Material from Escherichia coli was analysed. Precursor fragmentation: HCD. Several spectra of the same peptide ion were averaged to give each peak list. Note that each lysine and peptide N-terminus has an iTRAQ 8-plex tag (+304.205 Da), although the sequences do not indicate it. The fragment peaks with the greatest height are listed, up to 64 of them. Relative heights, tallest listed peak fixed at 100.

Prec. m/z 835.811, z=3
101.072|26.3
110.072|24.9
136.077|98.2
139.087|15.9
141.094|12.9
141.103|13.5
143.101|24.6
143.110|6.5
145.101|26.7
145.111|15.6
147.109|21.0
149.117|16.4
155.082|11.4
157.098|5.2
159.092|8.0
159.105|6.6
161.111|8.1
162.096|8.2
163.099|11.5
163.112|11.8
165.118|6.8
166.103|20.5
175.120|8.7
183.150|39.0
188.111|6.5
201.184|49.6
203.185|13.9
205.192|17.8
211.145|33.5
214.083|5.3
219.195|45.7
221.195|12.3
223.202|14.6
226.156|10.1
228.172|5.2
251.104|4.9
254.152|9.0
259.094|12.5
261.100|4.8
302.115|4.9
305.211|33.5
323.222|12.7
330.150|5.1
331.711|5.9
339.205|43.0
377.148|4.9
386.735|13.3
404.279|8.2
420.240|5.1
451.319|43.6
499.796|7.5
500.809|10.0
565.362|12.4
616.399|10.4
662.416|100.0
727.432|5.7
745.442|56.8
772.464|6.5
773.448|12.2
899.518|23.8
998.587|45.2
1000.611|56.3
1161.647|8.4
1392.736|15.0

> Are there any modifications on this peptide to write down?
No, none.

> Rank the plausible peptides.
#1 PITEPGVYSSGIPLQPNK | 0.99

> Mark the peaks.
101.072  imm. Q
136.077  imm. Y
155.082  int(PG)
157.098  int(GV)
183.150  int(IP-CO)
211.145  int(IP)
251.104  int(YS)
254.152  int(PGV)
305.211  cleaved tag
331.711  y3^2+
339.205  int(PLQ)
451.319  y1
500.809  y6^2+
565.362  y2
616.399  b3
662.416  y3
727.432  b4-H2O
745.442  b4
772.464  y4-H2O
773.448  y4-NH3
899.518  b6
998.587  b7
1000.611  y6
1161.647  b8
1392.736  b11